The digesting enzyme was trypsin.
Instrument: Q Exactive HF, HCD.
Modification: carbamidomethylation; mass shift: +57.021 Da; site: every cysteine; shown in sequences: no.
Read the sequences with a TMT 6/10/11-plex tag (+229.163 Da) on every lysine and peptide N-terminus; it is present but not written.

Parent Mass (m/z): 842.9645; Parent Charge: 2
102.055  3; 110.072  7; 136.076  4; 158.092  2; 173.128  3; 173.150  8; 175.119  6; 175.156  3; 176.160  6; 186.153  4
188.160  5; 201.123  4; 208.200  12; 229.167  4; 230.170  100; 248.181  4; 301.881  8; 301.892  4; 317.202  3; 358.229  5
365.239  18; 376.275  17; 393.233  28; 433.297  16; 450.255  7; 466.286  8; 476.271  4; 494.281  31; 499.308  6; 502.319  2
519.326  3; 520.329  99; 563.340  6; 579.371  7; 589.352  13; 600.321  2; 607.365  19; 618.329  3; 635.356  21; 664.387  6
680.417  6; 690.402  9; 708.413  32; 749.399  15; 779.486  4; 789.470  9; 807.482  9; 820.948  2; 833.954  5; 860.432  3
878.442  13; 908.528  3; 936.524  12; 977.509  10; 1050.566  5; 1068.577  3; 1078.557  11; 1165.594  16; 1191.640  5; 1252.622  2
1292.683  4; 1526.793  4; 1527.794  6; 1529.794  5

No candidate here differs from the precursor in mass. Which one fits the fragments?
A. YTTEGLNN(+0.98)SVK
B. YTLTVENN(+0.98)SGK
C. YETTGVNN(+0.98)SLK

YTLTVENN(+0.98)SGK, option B. Match counts for b and y ions: 5 for A, 19 for B and 3 for C.

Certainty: almost certain
Ion assignments:
376.275	y1
433.297	y2
520.329	y3
635.356	y4
749.399	y5
878.442	y6
977.509	y7
1078.557	y8
1191.640	y9
1292.683	y10
393.233	b1
494.281	b2
607.365	b3
708.413	b4
807.482	b5
936.524	b6
1050.566	b7
1165.594	b8
1252.622	b9
502.319	y3-H2O
618.329	y4-NH3
860.432	y6-H2O
476.271	b2-H2O
589.352	b3-H2O
690.402	b4-H2O
789.470	b5-H2O
365.239	a1
466.286	a2
579.371	a3
680.417	a4
779.486	a5
908.528	a6
833.954	parent-H2O²⁺
173.128	int(TV-CO)
201.123	int(TV)
102.055	immonium E
136.076	immonium Y
230.170	whole tag